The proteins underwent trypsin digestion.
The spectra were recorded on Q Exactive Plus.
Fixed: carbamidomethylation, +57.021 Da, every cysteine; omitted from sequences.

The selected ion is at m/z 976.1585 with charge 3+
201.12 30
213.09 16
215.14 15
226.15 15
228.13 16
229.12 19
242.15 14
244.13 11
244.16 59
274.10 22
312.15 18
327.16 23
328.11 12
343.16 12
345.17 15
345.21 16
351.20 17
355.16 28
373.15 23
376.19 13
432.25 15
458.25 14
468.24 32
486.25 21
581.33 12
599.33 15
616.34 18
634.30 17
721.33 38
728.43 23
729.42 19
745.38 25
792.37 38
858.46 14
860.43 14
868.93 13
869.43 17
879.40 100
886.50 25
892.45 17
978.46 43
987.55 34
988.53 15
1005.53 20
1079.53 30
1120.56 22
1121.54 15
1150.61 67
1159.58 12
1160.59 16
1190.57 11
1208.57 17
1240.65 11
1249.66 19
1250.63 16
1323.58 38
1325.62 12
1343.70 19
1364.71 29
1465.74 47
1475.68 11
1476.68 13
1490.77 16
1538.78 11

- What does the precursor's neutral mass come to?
  A neutral mass of 2925.454 Da follows from (m/z − 1.00728) × 3.

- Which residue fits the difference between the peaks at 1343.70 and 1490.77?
  Gap: 147.07 | Match: phenylalanine (F) | Residue mass: 147.07

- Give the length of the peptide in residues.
  Number of residues: 28.

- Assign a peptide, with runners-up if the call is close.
  ESGVLLGGKPYLEFLDETVSASSDSTPK - 99%

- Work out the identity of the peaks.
  244.16 -> y2, 345.21 -> y3, 432.25 -> y4, 634.30 -> y6, 721.33 -> y7, 792.37 -> y8, 879.40 -> y9, 978.46 -> y10, 1079.53 -> y11, 1208.57 -> y12, 1323.58 -> y13, 274.10 -> b3, 486.25 -> b5, 599.33 -> b6, 1343.70 -> b13, 1490.77 -> b14, 226.15 -> y2-H2O, 1190.57 -> y12-H2O, 355.16 -> b4-H2O, 468.24 -> b5-H2O, 581.33 -> b6-H2O, 201.12 -> TV internal, 228.13 -> LGG internal, 229.12 -> LD internal, 244.13 -> SGV internal, 345.17 -> VSAS internal, 376.19 -> FLD internal

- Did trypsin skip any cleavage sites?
  Count: 0.

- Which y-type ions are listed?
  y2, y3, y4, y6, y7, y8, y9, y10, y11, y12 and y13.